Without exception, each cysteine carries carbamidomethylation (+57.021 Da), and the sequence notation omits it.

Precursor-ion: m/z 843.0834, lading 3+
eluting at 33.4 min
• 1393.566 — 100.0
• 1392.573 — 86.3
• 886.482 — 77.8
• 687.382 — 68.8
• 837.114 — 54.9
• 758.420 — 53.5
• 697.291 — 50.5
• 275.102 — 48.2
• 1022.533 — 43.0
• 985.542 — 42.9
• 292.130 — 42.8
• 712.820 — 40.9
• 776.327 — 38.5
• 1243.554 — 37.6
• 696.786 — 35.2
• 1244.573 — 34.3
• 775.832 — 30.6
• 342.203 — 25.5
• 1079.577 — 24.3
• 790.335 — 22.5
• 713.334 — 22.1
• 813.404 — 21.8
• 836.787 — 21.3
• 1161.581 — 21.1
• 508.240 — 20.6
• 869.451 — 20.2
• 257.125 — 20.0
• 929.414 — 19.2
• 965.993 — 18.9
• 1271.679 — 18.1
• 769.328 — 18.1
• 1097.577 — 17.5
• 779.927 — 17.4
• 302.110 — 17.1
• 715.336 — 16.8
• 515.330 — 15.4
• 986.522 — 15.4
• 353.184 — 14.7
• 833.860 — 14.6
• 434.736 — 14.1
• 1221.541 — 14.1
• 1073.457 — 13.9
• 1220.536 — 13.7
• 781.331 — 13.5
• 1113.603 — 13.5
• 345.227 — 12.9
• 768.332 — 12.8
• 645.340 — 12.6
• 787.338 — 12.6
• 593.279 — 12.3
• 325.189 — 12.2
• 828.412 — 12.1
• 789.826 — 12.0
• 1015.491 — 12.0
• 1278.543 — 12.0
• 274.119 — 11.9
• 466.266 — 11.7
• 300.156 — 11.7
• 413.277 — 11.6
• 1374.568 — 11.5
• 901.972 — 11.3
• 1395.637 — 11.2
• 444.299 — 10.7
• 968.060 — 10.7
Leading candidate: EVAN(+0.98)ADWVLDAAGTQVQAGDAVVAR
Estimated confidence: moderate
Ion assignments:
ion	m/z
QAG internal	257.125
b3	300.156
y3	345.227
y9-H2O^2+	434.736
y4	444.299
y5	515.330
y7	687.382
y8	758.420
b7-H2O	769.328
b7	787.338
y9-NH3	869.451
y9	886.482
y10	985.542
y11	1113.603
y13	1271.679

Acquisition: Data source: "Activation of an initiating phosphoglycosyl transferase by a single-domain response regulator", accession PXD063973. The material is from Myxococcus xanthus DK 1622. enzyme=trypsin. MS/MS on Orbitrap Exploris 480, fragmentation by HCD.